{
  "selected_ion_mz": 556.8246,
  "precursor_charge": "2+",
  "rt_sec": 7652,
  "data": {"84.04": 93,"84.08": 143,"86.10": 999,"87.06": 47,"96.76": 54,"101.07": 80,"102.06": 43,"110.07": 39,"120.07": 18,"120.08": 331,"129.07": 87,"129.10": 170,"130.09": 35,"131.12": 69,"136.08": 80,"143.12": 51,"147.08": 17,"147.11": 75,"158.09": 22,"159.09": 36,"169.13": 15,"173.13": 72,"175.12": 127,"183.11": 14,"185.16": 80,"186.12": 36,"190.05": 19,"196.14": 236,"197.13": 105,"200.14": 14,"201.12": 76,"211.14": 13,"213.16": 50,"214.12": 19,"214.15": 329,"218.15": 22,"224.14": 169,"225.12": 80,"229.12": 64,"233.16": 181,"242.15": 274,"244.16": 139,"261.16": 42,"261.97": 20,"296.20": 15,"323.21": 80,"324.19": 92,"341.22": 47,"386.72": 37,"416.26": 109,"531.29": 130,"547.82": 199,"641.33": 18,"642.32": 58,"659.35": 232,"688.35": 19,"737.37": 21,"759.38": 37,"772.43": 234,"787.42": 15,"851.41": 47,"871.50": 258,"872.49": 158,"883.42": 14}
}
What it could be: {"QIVLQDQIR": 0.99}
Modifications: none
Calculated mass: 1111.6350 Da
Precursor error: -0.3 ppm
Intensity explained: 58%
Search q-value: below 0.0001
Observed mass: 1111.635 Da
Stretches of unproven order: Q1-I2, Q7-I8
Annotated peaks:
  84.04 immonium Q-NH3
  86.10 immonium L/I
  101.07 a1
  158.09 y1-NH3
  175.12 y1
  185.16 internal IV-CO
  213.16 internal IV
  214.15 a2
  224.14 b2-H2O
  225.12 b2-NH3
  242.15 b2
  323.21 b3-H2O
  324.19 b3-NH3
  341.22 b3
  386.72 y6²⁺
  416.26 y3
  531.29 y4
  547.82 precursor-H2O²⁺
  641.33 y5-H2O
  642.32 y5-NH3
  659.35 y5
  772.43 y6
  871.50 y7

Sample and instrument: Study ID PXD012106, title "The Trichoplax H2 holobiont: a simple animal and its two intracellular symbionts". Organism of origin: Trichoplax sp. H2. Experimental condition: material: whole animals. Proteins were proteolysed with trypsin. Instrument: Q Exactive; fragmentation: HCD.